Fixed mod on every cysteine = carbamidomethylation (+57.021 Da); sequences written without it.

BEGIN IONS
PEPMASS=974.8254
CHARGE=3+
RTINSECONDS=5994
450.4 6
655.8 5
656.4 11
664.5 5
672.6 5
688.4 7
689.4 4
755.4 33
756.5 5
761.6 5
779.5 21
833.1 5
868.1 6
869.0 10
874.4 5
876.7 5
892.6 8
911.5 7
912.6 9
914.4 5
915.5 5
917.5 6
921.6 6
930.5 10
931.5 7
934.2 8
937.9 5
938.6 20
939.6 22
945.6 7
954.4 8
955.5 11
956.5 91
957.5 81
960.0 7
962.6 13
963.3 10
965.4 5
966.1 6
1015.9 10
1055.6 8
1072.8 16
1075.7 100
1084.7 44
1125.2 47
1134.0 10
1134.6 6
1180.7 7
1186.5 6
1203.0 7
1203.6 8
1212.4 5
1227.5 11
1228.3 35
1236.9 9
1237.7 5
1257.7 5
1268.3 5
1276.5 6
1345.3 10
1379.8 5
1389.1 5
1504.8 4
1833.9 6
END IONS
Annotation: 450.4 (y4); 656.4 (b7); 664.5 (y6); 755.4 (b8); 756.5 (b8 iso1); 779.5 (y7); 869.0 (b19(2+)); 874.4 (y8-18); 892.6 (y8); 938.6 (a11); 1015.9 (b21(2+)); 1055.6 (y9); 1072.8 (b22(2+)); 1075.7 (y21-18(2+)); 1084.7 (y21(2+)); 1125.2 (y22-18(2+)); 1134.0 (y22(2+)); 1180.7 (b24(2+)); 1186.5 (y10); 1212.4 (y24(2+)); 1228.3 (b25-18(2+)); 1257.7 (y11); 1345.3 (b27(2+)); 1379.8 (b28-18(2+))
Top hit: AAVEEGVVPGGGSTLIEVAMYLDTIDTSK
ID confidence: fairly confident
Modified residues: none
Formula: C127H208N30O46S
Calculated mass: 2921.4580 Da
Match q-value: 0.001
Taxon: Borreliella burgdorferi
Residues the ladder does not order: A1-E5, G6-V7, P9-V18, D26-T27, S28-K29

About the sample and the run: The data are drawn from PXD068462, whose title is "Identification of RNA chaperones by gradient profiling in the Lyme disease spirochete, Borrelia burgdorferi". The sample is from Borreliella burgdorferi. Conditions of this sample: run type: fraction series; strain: B31-5A4; material: cell lysate; medium: BSK-II medium; extract: glycerol gradient 10-40% fraction; fraction: fraction 5. Protein cleavage by trypsin. Fragmentation by CID; spectra measured on LTQ Orbitrap Velos. Fragment masses are of low resolution, good to about 0.5 m/z.